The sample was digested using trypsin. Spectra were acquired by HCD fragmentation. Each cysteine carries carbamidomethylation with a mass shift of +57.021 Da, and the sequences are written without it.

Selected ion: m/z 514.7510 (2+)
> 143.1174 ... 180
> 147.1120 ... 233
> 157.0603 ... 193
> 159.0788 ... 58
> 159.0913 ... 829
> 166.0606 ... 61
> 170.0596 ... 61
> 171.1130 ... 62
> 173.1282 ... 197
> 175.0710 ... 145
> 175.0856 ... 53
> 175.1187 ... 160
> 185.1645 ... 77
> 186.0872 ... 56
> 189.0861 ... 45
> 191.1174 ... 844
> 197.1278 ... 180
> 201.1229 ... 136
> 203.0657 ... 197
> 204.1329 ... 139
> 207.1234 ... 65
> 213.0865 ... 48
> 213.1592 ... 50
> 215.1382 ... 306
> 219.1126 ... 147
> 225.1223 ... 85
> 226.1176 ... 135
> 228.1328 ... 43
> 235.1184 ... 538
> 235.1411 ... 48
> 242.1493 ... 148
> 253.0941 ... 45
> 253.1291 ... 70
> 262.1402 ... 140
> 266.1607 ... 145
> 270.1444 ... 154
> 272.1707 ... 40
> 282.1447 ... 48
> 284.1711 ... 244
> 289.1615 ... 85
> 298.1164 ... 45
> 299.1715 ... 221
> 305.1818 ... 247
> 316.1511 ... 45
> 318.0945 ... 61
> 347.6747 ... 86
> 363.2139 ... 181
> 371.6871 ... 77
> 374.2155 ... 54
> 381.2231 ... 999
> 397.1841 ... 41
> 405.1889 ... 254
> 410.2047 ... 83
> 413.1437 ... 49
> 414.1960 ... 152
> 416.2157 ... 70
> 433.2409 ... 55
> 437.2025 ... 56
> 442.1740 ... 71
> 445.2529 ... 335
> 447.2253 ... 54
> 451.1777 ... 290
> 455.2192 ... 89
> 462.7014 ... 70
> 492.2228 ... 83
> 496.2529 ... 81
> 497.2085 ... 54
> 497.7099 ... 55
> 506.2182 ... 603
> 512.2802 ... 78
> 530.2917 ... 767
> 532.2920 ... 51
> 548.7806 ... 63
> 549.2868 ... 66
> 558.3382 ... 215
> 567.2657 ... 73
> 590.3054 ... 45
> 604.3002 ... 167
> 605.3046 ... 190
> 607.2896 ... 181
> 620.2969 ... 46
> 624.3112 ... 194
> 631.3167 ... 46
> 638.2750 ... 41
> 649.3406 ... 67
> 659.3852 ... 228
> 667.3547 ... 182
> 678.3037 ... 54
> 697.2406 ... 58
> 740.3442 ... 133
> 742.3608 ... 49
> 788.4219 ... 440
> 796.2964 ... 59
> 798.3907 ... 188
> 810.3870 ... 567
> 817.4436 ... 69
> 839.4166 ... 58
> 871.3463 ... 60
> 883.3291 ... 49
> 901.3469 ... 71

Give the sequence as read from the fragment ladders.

The precursor m/z of 514.7510 at charge 2+ translates to a neutral mass of 1027.487 Da.

From the C-terminus, the y series, with water plus one proton (19.018) as its origin:
y1 147.1120: +128.0942 = K
y2 284.1711: +137.0591 = H
y3 381.2231: +97.0520 = P
y4 496.2529: +115.0298 = D
y5 624.3112: +128.0583 = Q
y6 810.3870: +186.0758 = W
MH+ - last y ion: 218.11 = a gap that fits A + F (order open)

Start at 1.007 (a proton) and follow the b series from the N-terminus:
b2 219.1126: +218.1053 = a gap that fits A + F (order open)
b3 405.1889: +186.0763 = W

Result: [218.1053]WQDPHK, incomplete where a mass is shown.

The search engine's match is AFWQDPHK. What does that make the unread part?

- AF: calculated 218.106, observed 218.1053
Its calculated mass is 1027.488 Da, and the precursor gives 1027.487.

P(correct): 0.99
Fragment matches:
  147.1120 y_1+
  159.0913 Imm-W
  191.1174 a_2+
  219.1126 b_2+
  266.1607 y_2-H2O+
  284.1711 y_2+
  363.2139 y_3-H2O+
  381.2231 y_3+
  397.1841 y_6-NH3++
  405.1889 b_3+
  496.2529 y_4+
  607.2896 y_5-NH3+
  624.3112 y_5+
  810.3870 y_6+
Likely co-fragmented peptide: SDIQGLQMHPQTGK, charge 3, m/z 513.92; its peaks: b_2+ 203.0657, y_2+ 204.1329, y_3+ 305.1818, b_3+ 316.1511, y_4+ 433.2409, y_5+ 530.2917, y_6+ 667.3547, y_7+ 798.3907